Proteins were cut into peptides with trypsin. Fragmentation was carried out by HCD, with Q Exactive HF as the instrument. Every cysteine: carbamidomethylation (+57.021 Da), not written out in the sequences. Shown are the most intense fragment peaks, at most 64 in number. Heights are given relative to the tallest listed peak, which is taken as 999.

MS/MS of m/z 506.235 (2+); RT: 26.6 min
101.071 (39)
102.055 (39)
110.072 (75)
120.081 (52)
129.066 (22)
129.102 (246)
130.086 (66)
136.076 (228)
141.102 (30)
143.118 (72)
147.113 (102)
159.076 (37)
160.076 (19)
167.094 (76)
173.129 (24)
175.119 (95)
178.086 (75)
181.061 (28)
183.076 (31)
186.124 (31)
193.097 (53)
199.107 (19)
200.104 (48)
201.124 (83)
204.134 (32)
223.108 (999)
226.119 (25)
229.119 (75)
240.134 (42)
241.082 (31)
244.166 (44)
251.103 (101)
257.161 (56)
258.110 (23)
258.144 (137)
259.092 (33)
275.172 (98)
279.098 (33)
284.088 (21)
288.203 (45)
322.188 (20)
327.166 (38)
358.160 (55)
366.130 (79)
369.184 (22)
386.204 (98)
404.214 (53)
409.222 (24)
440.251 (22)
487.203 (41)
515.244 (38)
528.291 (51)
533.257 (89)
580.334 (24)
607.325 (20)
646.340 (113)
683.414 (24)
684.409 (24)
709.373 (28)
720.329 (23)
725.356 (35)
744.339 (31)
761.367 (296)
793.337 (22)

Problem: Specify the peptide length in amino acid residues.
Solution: Residue count: 8.

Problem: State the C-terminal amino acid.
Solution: Lysine, i.e. K.

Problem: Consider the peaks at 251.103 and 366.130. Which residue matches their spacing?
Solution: They sit 115.027 apart, and that matches aspartate (D) (residue mass 115.027).

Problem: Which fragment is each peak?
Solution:
m/z 147.113: y1 +K
m/z 275.172: y2 +Q
m/z 404.214: y3 +E
m/z 533.257: y4 +E
m/z 646.340: y5 +L
m/z 761.367: y6 +D
m/z 251.103: b2 +SY
m/z 366.130: b3 +D
m/z 129.102: y1-H2O
m/z 130.086: y1-NH3
m/z 257.161: y2-H2O
m/z 258.144: y2-NH3
m/z 386.204: y3-H2O
m/z 515.244: y4-H2O
m/z 744.339: y6-NH3
m/z 223.108: a2
m/z 201.124: internal DL-CO
m/z 229.119: internal DL
m/z 241.082: internal EE-H2O
m/z 258.110: internal EQ
m/z 259.092: internal EE
m/z 279.098: internal YD
m/z 358.160: internal DLE
m/z 487.203: internal DLEE
m/z 101.071: immonium Q
m/z 102.055: immonium E
m/z 136.076: immonium Y

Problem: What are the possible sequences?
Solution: SYDLEEQK
Reliability: secure, 99%

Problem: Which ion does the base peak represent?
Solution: The peak at m/z 223.108 is the ion a2, which here means the first 2 residues (SY), charge 1+, minus CO.